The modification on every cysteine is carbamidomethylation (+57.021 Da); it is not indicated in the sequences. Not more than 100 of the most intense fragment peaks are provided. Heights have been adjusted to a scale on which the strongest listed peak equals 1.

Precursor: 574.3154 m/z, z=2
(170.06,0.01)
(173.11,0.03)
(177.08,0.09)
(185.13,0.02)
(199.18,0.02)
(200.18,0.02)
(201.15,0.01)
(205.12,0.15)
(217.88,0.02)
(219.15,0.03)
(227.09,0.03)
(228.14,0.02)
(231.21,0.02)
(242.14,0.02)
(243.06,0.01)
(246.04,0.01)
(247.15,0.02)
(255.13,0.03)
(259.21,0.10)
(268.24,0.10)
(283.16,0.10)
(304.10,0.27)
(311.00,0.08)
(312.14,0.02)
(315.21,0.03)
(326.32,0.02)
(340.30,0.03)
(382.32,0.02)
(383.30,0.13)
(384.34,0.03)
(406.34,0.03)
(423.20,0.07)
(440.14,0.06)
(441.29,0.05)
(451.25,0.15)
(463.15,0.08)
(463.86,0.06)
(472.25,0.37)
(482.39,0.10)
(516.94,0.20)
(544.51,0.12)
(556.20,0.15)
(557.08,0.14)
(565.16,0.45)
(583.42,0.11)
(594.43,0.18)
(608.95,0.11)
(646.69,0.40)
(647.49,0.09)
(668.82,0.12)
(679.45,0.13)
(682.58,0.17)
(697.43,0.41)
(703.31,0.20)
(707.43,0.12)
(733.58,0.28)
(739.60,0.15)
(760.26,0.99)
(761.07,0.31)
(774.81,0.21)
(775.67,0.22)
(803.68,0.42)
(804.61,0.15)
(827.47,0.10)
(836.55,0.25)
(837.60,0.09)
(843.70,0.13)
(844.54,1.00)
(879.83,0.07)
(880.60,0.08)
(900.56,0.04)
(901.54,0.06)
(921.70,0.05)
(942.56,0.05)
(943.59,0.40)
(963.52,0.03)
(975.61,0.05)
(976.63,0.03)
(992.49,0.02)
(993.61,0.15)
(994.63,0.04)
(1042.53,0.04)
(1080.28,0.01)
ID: GFVFNTVDIK[Label:13C(6)15N(2)], 99%
Modifications: a heavy SILAC label on K10; Molecular formula: C48[13C]6H82N10[15N]2O15; Error: -0.2 ppm; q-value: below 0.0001; Protein match: DEAD-box ATP-dependent RNA helicase CshB (cshB, A0A0H3KGR0); Order not fixed by the main ion series: G1-F2
Identified fragments:
844.54 y7
697.43 y6
943.59 y8
472.25 y8++
304.10 b3
993.61 b9
205.12 b2
451.25 b4
679.45 y6-H2O
383.30 y3
583.42 y5
482.39 y4
827.47 y7-NH3
268.24 y2
177.08 a2
423.20 a4
975.61 b9-H2O
994.63 b9 isotope
384.34 y3 isotope

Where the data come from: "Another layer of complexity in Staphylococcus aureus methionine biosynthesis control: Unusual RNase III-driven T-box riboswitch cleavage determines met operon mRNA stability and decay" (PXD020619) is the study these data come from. Material from Staphylococcus aureus subsp. aureus str. Newman was analysed. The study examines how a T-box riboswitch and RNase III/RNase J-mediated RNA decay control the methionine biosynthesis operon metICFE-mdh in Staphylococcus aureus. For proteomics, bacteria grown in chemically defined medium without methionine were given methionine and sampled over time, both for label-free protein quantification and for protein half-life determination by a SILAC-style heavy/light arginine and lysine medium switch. Conditions of this sample: strain: Newman; material: cells; medium: chemically defined medium without methionine; treatment: methionine addition after methionine deprivation; dose: 10 mM methionine. Protease for the digest: trypsin. Fragment m/z values are accurate only to about 0.5.